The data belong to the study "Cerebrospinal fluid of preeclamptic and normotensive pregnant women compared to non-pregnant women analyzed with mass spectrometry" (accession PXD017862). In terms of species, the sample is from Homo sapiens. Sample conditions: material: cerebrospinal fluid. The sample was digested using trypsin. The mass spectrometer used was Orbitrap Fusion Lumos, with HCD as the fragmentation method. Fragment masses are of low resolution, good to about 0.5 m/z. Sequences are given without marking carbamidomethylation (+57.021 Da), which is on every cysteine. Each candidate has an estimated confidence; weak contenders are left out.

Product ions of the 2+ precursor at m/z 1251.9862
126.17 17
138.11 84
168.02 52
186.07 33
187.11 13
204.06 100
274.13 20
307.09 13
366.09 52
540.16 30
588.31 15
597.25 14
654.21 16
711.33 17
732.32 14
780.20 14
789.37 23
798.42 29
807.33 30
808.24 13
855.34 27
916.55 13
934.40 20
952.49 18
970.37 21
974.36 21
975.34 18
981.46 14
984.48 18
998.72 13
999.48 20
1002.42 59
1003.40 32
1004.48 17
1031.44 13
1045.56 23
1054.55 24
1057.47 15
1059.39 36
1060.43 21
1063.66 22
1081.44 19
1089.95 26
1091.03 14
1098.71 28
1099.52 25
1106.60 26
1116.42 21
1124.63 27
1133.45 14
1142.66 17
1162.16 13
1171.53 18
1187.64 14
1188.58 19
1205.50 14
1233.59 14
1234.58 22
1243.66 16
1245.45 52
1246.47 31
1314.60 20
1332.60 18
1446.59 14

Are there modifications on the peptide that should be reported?
No, there is none to report.

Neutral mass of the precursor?
2501.958 Da, from (m/z − 1.00728) × 2.

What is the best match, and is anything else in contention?
GGSGGSHGGGSGFGGESGGSYGGGEEASGSG (very high)

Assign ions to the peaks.
307.09	y4
807.33	y10
970.37	y11
1057.47	y12
1171.53	y14
540.16	b7
597.25	b8
654.21	b9
711.33	b10
798.42	b11
855.34	b12
1002.42	b13
1059.39	b14
1116.42	b15
1245.45	b16
1332.60	b17
1446.59	b19
934.40	b24++
732.32	y9-H2O
789.37	y10-H2O
984.48	b13-H2O
1314.60	b17-H2O
974.36	a13
1031.44	a14
1142.66	b28++ or y28-H2O++
808.24	y10 iso1
1003.40	b13 iso1
1060.43	b14 iso1
1246.47	b16 iso1

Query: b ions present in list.
b7, b8, b9, b10, b11, b12, b13, b14, b15, b16, b17, b19 and b24.